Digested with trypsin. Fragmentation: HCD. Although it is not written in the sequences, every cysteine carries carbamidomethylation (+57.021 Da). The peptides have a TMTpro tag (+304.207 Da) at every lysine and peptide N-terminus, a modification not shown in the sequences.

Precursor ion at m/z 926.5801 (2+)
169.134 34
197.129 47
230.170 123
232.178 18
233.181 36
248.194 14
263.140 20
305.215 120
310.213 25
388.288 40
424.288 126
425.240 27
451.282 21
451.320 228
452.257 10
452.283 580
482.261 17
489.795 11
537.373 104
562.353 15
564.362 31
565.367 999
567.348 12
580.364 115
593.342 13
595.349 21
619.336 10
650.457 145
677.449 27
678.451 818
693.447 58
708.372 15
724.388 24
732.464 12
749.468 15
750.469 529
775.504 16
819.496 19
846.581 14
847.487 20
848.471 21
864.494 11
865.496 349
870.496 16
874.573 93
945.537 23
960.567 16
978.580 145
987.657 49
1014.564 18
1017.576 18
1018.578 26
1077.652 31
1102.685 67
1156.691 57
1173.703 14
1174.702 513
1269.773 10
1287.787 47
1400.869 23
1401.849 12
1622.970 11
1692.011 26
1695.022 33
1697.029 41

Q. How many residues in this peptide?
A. Length: 11 residues.

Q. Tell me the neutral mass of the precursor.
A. M = (m/z − 1.00728) × 2 = 1851.146 Da.

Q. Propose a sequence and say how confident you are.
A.
1. FLIPVLN(+0.98)GLEK: 0.99

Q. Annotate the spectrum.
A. 169.134 [int(PV-CO)]; 197.129 [int(PV)]; 305.215 [tag ion]; 310.213 [int(IPV)]; 424.288 [a(1)]; 425.240 [int(PVLN(+0.98))]; 451.320 [y(1)]; 452.283 [b(1)]; 482.261 [int(PVLN(+0.98)G)]; 489.795 [y(6)^2]; 537.373 [a(2)]; 562.353 [y(2)-H2O]; 565.367 [b(2)]; 580.364 [y(2)]; 595.349 [int(PVLN(+0.98)GL)]; 650.457 [a(3)]; 678.451 [b(3)]; 693.447 [y(3)]; 732.464 [y(4)-H2O]; 750.469 [y(4)]; 775.504 [b(4)]; 846.581 [a(5)]; 847.487 [y(5)-H2O]; 848.471 [y(5)-NH3]; 865.496 [y(5)]; 874.573 [b(5)]; 960.567 [y(6)-H2O]; 978.580 [y(6)]; 987.657 [b(6)]; 1077.652 [y(7)]; 1102.685 [b(7)]; 1156.691 [y(8)-H2O]; 1174.702 [y(8)]; 1269.773 [y(9)-H2O]; 1287.787 [y(9)]; 1400.869 [y(10)]

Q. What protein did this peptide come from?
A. Symplekin (SYMPK, Q92797, Homo sapiens), residues 890 to 900.

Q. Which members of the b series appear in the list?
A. b1, b2, b3, b4, b5, b6 and b7.